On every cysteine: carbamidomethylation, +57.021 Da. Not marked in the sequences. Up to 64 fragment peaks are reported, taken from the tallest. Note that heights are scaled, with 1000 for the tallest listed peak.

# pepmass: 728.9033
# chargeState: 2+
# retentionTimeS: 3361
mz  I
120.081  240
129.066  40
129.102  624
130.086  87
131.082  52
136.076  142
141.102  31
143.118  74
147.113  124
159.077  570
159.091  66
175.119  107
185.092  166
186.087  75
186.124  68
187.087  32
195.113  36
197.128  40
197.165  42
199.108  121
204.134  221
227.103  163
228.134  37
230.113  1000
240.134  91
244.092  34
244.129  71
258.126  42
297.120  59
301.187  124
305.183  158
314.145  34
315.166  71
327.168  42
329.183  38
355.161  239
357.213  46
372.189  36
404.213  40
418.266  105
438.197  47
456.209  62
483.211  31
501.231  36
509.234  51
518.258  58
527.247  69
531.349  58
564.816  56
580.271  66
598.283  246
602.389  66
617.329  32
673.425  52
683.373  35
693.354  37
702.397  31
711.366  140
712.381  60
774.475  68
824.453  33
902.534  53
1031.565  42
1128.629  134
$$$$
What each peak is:
y1	147.113
y2	204.134
y3	305.183
y4	418.266
y5	531.349
y6	602.389
y7	673.425
y8	774.475
y9	902.534
y10	1031.565
y11	1128.629
y11²⁺	564.816
b2	159.077
b3	230.113
b4	329.183
y1-H2O	129.102
y1-NH3	130.086
y2-H2O	186.124
a2	131.082
a4	301.187
int(GA)	129.066
int(VP)	197.128
int(PE-CO)	199.108
int(PE)	227.103
int(GAV)	228.134
int(TAA)	244.129
int(PEQ)	355.161
int(TAAI)	357.213
int(QTAA)	372.189
int(PEQT)	456.209
int(PEQTA)	527.247
int(PEQTAA)	598.283
Possible sequences:
  TGAVPEQTAAIITGK (firm)
Modifications: none
Chemical formula: C63H109N17O22
Calculated mass: 1455.7933 Da
Mass error: -0.9 ppm
Intensity explained: 70%
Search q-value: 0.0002
Protein's organism: Treponema denticola
Neutral mass: 1455.792 Da
Order not shown by the fragments: T1-G2

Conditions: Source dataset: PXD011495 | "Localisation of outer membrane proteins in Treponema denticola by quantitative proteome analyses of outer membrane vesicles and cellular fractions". Biological source: Treponema denticola ATCC 35405. Conditions of this sample: strain: ATCC 35405. Digestion: trypsin. Data were collected on Q Exactive.